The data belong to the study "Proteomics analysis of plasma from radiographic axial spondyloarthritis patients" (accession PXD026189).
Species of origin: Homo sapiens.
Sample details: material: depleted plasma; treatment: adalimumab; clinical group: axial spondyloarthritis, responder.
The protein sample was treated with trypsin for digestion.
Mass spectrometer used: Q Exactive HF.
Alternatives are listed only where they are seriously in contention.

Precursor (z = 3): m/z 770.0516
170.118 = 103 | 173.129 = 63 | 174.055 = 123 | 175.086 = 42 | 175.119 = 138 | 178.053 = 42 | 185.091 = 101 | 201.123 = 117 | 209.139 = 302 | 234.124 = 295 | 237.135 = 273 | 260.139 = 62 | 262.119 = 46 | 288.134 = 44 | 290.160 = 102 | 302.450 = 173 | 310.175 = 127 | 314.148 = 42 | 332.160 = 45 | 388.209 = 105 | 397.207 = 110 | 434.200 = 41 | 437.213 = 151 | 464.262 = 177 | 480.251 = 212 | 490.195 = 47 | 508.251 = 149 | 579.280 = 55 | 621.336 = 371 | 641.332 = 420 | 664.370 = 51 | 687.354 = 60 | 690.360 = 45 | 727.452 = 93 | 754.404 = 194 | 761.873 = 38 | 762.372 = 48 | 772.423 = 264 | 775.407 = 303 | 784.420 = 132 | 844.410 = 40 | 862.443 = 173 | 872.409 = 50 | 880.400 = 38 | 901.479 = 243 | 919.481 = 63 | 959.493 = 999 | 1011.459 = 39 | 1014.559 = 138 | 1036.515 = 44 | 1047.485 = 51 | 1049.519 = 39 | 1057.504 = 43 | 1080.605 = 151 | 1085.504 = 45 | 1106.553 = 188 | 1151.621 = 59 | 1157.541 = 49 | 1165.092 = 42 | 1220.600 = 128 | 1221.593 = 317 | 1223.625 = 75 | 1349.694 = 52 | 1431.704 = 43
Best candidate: HVAEAIC(triox)KEQHLFLPFSYK (confidence 0.85)
Elemental formula: C106H158N26O30S
Calculated mass: 2307.1358 Da
Mass error: -1.2 ppm
Share of listed intensity explained: 34%
Bonds covered: 11 of 18
From protein: Apolipoprotein B-100 (APOB, P04114)
Location: 255-273
Observed mass: 2307.133 Da
Order not shown by the fragments: H1-V2, A3-E4, C7-Q10, P15-F16, Y18-K19
Interpreted peaks: y2 at 310.175, y3 at 397.207, y5 at 641.332, y6 at 754.404, y7 at 901.479, y8 at 1014.559, y9 at 1151.621, y13 2+ at 844.410, y17 2+ at 1036.515, b2 at 237.135, b4 at 437.213, b5 at 508.251, b6 at 621.336, b3-H2O at 290.160, b9-H2O at 1011.459, a2 at 209.139, internal PFS-H2O at 314.148, internal PFS at 332.160